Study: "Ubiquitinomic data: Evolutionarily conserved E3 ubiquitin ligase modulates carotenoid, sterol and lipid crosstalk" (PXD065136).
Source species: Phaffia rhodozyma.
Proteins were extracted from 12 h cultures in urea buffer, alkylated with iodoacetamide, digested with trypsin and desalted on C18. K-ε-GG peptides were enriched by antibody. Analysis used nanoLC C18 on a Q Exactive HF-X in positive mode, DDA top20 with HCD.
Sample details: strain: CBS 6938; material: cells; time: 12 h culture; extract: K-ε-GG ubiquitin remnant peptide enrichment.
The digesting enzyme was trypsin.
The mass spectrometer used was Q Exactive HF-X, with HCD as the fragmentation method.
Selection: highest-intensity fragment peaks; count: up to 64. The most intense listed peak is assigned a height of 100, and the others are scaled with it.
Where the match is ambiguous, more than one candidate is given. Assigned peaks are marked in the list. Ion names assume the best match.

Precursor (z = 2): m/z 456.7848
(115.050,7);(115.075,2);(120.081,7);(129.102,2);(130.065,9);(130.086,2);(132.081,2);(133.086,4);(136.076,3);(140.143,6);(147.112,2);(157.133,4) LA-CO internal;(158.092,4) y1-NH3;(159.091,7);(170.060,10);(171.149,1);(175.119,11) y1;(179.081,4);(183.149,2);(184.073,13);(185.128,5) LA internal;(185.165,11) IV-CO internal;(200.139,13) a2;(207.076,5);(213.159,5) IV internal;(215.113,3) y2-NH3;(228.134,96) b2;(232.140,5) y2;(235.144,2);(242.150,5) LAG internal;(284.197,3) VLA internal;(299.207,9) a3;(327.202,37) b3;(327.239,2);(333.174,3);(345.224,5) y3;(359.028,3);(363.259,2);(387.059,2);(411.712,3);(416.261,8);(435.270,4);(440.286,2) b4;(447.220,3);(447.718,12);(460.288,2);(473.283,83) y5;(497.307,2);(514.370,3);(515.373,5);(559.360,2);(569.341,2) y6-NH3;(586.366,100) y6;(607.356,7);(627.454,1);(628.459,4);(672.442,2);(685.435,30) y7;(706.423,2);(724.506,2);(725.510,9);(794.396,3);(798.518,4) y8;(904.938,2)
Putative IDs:
1) NIVLAGIGR 90%
2) NIVLGAIGR 5%
These differ by one swap of neighbours.
Molecular formula: C40H73N13O11
Intensity explained: 71%
Backbone bonds with an ion: 7 of 8
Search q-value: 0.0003
Protein: SMT3/SUMO-activating complex, AOS1/RAD31 component (A0A0F7SGD7)
Location: 56-64
Organism: Phaffia rhodozyma
Observed mass: 911.555 Da
Order not fixed by the main ion series: A5-G6